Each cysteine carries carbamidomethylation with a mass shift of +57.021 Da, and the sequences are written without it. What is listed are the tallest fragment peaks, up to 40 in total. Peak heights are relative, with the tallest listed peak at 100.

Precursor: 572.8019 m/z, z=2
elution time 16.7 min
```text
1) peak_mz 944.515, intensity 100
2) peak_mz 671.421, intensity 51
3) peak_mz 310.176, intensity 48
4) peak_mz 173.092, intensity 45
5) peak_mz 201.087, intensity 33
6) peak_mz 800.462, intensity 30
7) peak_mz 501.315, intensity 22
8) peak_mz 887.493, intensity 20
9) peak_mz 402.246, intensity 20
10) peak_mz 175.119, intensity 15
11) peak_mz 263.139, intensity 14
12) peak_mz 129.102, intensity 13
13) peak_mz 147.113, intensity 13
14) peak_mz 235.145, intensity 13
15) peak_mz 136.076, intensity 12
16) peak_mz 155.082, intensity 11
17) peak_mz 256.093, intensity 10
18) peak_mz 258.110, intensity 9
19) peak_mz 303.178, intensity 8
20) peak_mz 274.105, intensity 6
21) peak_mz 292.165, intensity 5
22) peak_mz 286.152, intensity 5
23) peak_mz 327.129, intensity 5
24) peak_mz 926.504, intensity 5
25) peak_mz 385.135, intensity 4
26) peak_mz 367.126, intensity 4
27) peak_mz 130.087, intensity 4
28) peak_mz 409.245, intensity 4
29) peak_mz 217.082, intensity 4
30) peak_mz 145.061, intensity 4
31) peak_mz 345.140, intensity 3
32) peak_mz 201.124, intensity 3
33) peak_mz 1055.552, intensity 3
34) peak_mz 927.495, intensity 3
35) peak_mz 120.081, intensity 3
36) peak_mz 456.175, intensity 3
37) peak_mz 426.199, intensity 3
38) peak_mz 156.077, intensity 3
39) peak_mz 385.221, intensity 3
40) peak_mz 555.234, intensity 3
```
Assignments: y1 +R at 175.12, y2 +Q at 303.18, y3 +V at 402.25, y4 +V at 501.32, y6 +VA at 671.42, y7 +E at 800.46, y8 +S at 887.49, y9 +G at 944.52, b2 +AE at 201.09, b3 +G at 258.11, b4 +S at 345.14, y2-NH3 at 286.15, y3-NH3 at 385.22, y9-H2O at 926.50, y9-NH3 at 927.50, y10-H2O at 1055.55, b4-H2O at 327.13, b5-H2O at 456.18, a2 at 173.09, int GS at 145.06, int SE at 217.08, int EGS-H2O at 256.09, int EGS at 274.11
Peptide matches:
  AEGSEVAVVQR 99%
Mass error: +0.7 ppm
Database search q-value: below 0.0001
Source protein: Dendrin (DDN, O94850)
Organism: Homo sapiens
Stretches of unproven order: A1-E2, V6-A7

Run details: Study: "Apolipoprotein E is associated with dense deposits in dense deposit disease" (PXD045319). Biological source: Homo sapiens. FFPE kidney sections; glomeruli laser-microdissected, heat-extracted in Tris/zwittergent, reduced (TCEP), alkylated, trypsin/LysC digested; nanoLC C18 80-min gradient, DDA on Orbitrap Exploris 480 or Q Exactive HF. The sample was digested using trypsin.